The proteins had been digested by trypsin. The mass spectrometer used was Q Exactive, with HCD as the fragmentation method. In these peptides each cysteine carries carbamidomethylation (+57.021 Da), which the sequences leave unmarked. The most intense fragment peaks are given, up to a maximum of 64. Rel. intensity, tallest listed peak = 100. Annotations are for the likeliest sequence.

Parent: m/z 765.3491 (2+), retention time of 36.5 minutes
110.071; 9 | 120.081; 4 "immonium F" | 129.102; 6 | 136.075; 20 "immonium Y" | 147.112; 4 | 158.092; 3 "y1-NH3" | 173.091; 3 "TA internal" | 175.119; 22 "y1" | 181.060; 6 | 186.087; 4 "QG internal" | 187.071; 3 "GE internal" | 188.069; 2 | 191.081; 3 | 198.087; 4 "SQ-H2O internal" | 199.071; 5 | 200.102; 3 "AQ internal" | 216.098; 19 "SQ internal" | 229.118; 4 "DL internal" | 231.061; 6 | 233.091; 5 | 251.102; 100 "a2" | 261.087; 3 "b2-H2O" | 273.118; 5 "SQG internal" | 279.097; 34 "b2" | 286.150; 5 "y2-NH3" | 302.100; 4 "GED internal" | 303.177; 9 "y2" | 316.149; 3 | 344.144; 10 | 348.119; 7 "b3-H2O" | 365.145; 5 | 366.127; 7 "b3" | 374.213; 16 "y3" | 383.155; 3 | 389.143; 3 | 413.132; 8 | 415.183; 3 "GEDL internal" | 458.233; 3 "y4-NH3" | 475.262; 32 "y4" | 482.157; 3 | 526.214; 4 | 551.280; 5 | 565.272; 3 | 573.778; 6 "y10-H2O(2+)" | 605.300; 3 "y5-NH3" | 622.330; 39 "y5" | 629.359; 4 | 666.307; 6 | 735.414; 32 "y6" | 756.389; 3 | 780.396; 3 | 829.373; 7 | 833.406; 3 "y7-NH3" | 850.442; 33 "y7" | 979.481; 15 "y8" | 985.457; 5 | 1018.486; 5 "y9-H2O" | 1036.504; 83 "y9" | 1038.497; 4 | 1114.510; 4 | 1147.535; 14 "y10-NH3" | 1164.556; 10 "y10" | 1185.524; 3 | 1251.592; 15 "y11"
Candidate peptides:
1. DYSQGEDLFTAQR, 99%
Mods: none; Chemical formula: C65H96N18O25; Calculated monoisotopic mass: 1528.6794 Da; Cleavages seen: 11 of 12; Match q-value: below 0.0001; Measured neutral mass: 1528.684 Da; Stretches of unproven order: D1-Y2